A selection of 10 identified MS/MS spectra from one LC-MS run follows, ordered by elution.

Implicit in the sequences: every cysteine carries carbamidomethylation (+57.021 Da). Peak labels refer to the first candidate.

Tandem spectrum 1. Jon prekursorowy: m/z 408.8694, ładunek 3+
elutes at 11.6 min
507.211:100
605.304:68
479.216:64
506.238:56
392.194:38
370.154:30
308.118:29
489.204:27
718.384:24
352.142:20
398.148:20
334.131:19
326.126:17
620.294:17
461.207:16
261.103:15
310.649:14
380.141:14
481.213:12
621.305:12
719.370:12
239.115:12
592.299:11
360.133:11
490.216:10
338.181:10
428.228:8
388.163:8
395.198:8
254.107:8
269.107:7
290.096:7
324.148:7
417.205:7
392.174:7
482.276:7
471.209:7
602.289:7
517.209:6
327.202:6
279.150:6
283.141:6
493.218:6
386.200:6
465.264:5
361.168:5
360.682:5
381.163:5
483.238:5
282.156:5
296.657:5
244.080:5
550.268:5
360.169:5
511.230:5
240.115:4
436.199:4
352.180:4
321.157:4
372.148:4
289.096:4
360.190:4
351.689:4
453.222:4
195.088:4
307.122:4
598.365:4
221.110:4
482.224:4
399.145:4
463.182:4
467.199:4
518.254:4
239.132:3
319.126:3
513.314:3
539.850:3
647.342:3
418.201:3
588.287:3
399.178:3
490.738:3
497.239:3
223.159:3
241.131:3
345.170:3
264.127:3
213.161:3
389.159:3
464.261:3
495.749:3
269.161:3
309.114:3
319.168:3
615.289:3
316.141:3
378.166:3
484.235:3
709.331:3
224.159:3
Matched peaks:
y5: 605.304
y6 +I: 718.384
y7^2 +H: 428.228
b2 +HT: 239.115
b3 +M: 370.154
b4 +H: 507.211
b4^2: 254.107
b5 +I: 620.294
b5^2: 310.649
y3-18: 360.169
y5-17: 588.287
b3-18: 352.142
b4-18: 489.204
b5-18: 602.289
a4: 479.216
a5: 592.299
int INC: 388.163
int TMHI: 483.238
Candidate: HTMHIINCAK, probable
Modified residues: only the fixed ones

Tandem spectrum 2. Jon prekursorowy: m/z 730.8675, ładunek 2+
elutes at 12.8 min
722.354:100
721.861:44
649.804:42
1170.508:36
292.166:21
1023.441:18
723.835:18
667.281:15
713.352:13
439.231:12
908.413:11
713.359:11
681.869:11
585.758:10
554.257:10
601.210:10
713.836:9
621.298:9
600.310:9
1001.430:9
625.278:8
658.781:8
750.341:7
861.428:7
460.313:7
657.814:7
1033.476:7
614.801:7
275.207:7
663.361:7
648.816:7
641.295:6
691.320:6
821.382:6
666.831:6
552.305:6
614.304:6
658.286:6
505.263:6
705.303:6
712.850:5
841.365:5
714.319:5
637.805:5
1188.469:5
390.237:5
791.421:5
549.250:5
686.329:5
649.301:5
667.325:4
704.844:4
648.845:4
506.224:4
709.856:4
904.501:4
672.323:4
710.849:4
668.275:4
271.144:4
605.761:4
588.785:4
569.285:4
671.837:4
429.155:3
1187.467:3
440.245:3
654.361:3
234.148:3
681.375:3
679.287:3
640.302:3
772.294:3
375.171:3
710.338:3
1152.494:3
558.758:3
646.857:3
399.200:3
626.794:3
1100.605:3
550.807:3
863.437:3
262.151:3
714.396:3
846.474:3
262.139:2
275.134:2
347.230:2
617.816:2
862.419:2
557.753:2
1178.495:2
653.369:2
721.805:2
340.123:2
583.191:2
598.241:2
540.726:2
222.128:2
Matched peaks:
y2 +SK: 234.148
y3 +L: 347.230
y4 +L: 460.313
y7 +RDD: 846.474
y9^2 +KE: 552.305
y11^2 +ND: 666.831
b8: 1001.430
b9^2 +L: 557.753
b10^2 +L: 614.304
b11^2 +S: 657.814
b3-18: 340.123
b5-17: 598.241
b9-17^2: 549.250
b11-18^2: 648.816
b11-17^2: 649.301
precursor-18^2: 721.861
precursor-17^2: 722.354
b10^2 iso1: 614.801
Candidate: QNDKERDDLLSK, secure
Modified residues: none
Further peaks fit a co-eluting peptide: YKFDSAECADKK, charge 2, m/z 731.33; its peaks: y2 275.207, b2 292.166, y3 390.237, b3 439.231, b5 641.295, y6 750.341, y7 821.382, y8 908.413, y9 1023.441, y10 1170.508, b10 1187.467

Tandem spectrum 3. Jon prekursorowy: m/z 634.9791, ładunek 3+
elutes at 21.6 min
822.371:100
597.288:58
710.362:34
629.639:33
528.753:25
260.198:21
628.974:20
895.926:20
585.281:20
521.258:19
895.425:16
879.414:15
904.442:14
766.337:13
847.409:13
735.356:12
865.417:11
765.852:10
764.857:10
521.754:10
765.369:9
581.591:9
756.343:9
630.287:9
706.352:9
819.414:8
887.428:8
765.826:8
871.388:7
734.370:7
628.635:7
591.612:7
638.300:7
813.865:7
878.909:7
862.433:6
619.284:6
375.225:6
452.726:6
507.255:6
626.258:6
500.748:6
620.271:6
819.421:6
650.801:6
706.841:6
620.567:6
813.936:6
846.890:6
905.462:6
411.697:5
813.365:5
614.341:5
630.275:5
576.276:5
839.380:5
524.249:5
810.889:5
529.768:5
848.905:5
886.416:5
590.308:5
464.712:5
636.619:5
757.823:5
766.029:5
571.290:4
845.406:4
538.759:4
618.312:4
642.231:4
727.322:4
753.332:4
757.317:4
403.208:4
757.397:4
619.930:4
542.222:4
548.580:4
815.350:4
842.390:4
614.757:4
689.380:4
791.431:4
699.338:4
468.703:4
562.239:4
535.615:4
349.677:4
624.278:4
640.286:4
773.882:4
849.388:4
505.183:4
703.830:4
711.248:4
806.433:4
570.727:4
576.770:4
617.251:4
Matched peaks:
y2 +LK: 260.198
y3 +D: 375.225
y6 +MLD: 734.370
y7 +Q: 862.433
y9^2 +GH: 528.753
y10^2 +H: 597.288
y14^2: 846.890
y15^2 +P: 895.425
b6: 710.362
b7 +H: 847.409
b8 +G: 904.442
b8^2: 452.726
b9^2 +H: 521.258
b10^2 +Q: 585.281
b11^2 +M: 650.801
b13^2 +LD: 764.857
b14^2 +D: 822.371
b15^2 +L: 878.909
y7-17: 845.406
y15-18^2: 886.416
b8-17: 887.428
b10-18^2: 576.276
b10-17^2: 576.770
b13-17^2: 756.343
b14-18^2: 813.365
b14-17^2: 813.865
a7: 819.421
precursor-18^3: 628.974
y15^2 iso1: 895.926
Candidate: LPMRPDHGHQMLDDLK, secure
Modified residues: none

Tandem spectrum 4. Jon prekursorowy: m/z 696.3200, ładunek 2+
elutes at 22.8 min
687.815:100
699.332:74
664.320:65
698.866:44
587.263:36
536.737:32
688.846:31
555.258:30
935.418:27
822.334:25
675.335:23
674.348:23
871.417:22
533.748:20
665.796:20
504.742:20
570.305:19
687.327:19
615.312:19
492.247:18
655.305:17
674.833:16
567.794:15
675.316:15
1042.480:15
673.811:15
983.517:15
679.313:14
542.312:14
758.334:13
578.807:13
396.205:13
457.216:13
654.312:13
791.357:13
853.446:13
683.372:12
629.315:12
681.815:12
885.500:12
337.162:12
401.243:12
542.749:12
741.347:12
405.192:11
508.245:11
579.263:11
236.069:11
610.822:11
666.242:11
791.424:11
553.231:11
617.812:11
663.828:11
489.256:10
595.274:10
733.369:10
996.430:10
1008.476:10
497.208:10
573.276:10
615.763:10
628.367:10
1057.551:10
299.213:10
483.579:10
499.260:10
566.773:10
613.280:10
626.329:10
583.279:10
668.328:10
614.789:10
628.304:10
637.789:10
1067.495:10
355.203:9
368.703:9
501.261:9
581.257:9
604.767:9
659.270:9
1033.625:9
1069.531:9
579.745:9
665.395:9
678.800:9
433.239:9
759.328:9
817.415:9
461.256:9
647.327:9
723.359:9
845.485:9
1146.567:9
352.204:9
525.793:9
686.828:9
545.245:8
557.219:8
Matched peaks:
y5: 659.270
y6 +Y: 822.334
y7 +L: 935.418
y8^2 +H: 536.737
y9^2 +T: 587.263
b4: 457.216
b5 +L: 570.305
b6 +Y: 733.369
b9^2 +DM[+15.9949]Y: 579.745
y5-64: 595.274
y6-64: 758.334
y7-64: 871.417
y8-64: 1008.476
y8-64^2: 504.742
a5: 542.312
precursor-64^2: 664.320
precursor-17^2: 687.815
Candidate: AFTHLYDM[+15.9949]YSK, secure
Modified residues: oxidation on M8

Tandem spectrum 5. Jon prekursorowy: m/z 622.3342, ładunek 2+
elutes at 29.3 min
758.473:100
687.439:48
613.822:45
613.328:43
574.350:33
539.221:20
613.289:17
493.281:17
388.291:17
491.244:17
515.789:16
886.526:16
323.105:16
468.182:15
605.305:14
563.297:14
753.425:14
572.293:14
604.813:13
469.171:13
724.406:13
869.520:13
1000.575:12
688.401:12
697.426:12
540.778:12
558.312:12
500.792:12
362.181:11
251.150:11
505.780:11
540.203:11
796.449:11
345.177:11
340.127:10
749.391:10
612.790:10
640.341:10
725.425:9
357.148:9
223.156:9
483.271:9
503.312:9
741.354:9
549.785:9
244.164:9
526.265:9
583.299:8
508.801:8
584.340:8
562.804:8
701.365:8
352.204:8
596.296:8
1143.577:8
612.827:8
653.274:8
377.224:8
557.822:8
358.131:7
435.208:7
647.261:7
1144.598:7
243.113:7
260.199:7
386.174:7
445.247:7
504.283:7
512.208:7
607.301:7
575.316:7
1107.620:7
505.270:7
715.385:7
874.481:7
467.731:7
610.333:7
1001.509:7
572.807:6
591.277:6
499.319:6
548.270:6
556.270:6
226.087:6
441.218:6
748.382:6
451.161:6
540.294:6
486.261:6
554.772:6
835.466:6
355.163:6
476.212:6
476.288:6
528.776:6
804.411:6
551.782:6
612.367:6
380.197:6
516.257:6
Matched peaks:
y4: 491.244
b2 +HL: 251.150
b3 +E: 380.197
b4 +L: 493.281
b5 +F: 640.341
b6 +L: 753.425
b6^2: 377.224
y3-17: 345.177
b3-18: 362.181
b9-17^2: 540.778
a2: 223.156
a3: 352.204
precursor-18^2: 613.328
precursor-17^2: 613.822
Candidate: HLELFLEQSK, secure
Modified residues: none
Further peaks fit a co-eluting peptide: KEFVALFPDATATGDKR, charge 3, m/z 622.66; its peaks: b4 504.283, b5 575.316, b6 688.401, b7 835.466

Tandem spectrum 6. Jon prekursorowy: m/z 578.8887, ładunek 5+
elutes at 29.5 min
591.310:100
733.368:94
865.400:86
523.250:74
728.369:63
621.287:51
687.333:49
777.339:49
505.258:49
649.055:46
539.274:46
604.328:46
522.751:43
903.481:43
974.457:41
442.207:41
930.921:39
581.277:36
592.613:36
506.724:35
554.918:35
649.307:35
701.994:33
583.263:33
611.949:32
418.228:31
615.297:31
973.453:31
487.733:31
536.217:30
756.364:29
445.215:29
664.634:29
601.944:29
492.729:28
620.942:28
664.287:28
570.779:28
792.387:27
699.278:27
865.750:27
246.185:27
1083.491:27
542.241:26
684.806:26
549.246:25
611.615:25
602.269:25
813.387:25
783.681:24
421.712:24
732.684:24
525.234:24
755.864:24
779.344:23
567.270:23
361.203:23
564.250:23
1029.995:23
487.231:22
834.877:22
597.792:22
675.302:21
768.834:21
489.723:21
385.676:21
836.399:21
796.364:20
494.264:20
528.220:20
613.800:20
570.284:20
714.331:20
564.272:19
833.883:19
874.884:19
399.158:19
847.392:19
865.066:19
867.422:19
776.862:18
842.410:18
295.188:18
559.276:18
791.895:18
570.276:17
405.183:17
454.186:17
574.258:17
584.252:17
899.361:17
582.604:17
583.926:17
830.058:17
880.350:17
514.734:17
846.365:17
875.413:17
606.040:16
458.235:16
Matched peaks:
y3 +DVK: 361.203
y4 +G: 418.228
y5 +S: 505.258
y6 +V: 604.328
y7 +E: 733.368
y9 +GI: 903.481
y12^2 +ADH: 613.800
y13^2 +F: 687.333
y14^2 +H: 755.864
y24^3: 865.066
y14^2 iso1: 756.364
Candidate: ALLSSSHHYAEIAHFADHGIEVSGDVK, probable
Modified residues: none

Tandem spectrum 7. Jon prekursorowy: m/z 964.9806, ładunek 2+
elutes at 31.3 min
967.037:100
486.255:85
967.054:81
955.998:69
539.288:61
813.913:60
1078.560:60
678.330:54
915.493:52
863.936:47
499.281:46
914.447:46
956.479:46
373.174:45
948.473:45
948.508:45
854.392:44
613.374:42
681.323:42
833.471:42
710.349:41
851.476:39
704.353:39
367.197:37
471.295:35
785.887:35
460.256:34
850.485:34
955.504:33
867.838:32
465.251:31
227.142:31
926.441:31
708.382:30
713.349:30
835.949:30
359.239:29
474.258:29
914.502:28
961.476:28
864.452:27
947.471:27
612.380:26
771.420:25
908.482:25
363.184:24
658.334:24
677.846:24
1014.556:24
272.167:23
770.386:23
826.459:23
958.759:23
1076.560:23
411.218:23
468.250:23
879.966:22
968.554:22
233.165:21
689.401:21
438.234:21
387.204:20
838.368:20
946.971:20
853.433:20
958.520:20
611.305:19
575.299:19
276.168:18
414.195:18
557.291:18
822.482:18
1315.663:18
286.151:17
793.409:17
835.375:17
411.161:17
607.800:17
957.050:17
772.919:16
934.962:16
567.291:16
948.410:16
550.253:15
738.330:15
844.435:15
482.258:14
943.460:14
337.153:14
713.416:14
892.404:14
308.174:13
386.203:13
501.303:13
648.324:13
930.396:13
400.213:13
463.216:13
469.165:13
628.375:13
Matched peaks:
y2 +TR: 276.168
y5 +FEE: 681.323
y9: 1076.560
y11^2 +YD: 677.846
y12^2 +A: 713.349
y15^2 +TSL: 863.936
y16^2 +T: 914.447
b6: 575.299
y3-18: 387.204
y12-18^2: 704.353
b4-18: 373.174
b5-18: 486.255
b6-18: 557.291
b8-18: 835.375
b9-18: 948.473
precursor-17^2: 956.479
Candidate: TTTSLAYDIPGKFEETR, probable
Modified residues: none

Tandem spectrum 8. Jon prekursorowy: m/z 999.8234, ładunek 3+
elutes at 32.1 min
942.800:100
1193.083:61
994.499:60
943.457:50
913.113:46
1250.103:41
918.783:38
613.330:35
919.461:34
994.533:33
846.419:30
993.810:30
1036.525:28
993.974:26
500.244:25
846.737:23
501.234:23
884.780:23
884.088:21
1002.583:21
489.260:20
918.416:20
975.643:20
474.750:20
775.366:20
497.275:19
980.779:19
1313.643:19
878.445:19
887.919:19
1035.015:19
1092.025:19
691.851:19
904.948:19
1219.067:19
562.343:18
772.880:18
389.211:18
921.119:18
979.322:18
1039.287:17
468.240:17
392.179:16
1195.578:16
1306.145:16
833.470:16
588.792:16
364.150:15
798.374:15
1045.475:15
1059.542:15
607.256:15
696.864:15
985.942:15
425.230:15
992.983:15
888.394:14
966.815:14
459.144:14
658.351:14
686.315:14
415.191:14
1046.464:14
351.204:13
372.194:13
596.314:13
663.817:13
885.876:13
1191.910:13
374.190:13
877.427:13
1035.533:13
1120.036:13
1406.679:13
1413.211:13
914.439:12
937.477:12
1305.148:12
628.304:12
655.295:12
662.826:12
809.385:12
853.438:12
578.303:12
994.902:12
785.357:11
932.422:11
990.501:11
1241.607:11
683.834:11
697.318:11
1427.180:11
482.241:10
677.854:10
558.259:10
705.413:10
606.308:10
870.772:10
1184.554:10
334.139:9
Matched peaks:
y11^2: 662.826
y13^2 +YG: 772.880
y18^2: 1035.015
y19^2 +N: 1092.025
y21^2 +SD: 1193.083
y23^2 +QI: 1313.643
y24^3 +Q: 918.783
y25^2 +A: 1413.211
b4: 372.194
b5 +Q: 500.244
b6 +I: 613.330
b13^2: 691.851
b22^2: 1219.067
y6-18: 658.351
y16-17^2: 904.948
y21-17^2: 1184.554
y23-17^2: 1305.148
b5-18: 482.241
b6-17: 596.314
b8-17: 798.374
precursor-18^3: 993.810
Candidate: TAAQQISDNDKPLAYGYVDDRDVLMAK, probable
Modified residues: none

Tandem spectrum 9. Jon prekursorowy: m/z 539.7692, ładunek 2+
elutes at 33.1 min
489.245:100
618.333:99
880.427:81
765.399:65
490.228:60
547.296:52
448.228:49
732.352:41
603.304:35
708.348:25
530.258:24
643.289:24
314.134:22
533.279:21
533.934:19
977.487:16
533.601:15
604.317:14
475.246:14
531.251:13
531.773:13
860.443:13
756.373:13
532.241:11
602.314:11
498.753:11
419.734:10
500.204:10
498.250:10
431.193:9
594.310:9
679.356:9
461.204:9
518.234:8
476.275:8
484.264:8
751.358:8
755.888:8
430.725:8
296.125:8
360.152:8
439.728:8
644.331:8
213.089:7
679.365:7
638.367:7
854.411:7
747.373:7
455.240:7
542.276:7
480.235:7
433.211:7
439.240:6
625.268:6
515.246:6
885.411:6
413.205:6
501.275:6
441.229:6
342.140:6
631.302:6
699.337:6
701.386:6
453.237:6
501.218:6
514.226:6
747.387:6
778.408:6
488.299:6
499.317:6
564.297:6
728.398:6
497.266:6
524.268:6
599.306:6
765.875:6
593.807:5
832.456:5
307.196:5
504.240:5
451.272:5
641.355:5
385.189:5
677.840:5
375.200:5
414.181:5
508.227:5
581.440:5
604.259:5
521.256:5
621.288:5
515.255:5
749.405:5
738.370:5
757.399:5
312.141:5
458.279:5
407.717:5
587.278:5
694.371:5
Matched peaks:
y3 +WSR: 448.228
y4 +V: 547.296
y5 +A: 618.333
y6 +F: 765.399
y7 +D: 880.427
y8 +P: 977.487
y8^2: 489.245
b3 +TPD: 314.134
b4 +F: 461.204
b5 +A: 532.241
b6 +V: 631.302
y6-18: 747.387
y8-18^2: 480.235
b3-18: 296.125
b5-18: 514.226
a5: 504.240
precursor-17^2: 531.251
int PDF: 360.152
int PDFA: 431.193
int PDFAV: 530.258
Candidate: TPDFAVWSR, secure
Modified residues: none

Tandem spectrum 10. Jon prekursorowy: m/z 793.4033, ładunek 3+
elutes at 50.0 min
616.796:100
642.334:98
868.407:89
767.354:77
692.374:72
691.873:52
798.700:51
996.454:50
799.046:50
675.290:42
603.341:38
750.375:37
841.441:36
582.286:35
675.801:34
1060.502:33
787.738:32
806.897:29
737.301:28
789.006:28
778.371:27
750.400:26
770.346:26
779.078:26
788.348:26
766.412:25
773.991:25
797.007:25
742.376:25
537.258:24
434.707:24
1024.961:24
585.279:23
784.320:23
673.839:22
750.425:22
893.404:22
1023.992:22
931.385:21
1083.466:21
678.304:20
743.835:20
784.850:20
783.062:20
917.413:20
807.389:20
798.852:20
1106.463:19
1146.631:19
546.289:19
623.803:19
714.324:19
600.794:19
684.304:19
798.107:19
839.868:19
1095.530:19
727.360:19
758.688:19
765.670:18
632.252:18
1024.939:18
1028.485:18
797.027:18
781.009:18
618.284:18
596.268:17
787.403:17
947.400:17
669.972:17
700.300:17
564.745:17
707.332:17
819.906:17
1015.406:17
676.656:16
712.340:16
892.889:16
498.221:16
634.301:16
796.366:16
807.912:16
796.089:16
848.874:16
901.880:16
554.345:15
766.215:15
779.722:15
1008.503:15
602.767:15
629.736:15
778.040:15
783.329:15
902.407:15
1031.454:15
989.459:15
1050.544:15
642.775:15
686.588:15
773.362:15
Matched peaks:
y5: 603.341
y6 +Y: 766.412
y8 +DD: 996.454
y9 +V: 1095.530
y10^2 +H: 616.796
y18^3: 727.360
b10: 1146.631
b11^2 +H: 642.334
b12^2 +V: 691.873
b14^2 +DD: 806.897
precursor-18^3: 787.403
precursor-17^3: 787.738
b12^2 iso1: 692.374
Candidate: VVRDDIFTSIHVDDYSLEVR, probable
Modified residues: none

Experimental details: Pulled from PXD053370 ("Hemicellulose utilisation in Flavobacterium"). organism=Flavobacterium sp. F52. Sample details: strain: DSM2064 (UW101); material: whole cells; medium: minimal A medium with xyloglucan. Digest: trypsin. Which instrument? Orbitrap Fusion.